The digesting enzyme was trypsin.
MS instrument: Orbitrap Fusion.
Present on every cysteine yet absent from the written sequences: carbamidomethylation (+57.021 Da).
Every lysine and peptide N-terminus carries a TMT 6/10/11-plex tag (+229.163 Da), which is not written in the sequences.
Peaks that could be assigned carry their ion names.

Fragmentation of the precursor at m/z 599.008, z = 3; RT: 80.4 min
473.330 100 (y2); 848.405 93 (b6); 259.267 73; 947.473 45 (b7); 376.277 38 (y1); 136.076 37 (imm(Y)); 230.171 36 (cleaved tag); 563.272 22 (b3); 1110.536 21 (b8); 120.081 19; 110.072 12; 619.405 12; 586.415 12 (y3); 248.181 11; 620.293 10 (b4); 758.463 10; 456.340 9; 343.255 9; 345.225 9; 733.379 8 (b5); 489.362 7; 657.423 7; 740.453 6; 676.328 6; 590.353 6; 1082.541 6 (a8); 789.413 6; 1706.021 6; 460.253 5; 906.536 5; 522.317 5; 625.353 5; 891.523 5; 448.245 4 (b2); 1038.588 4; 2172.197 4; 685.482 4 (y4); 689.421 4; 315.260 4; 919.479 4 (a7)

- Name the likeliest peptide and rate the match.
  {"MSN(deam)GLDVYVLPK": "firm"}

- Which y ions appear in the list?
  y1, y2, y3 and y4.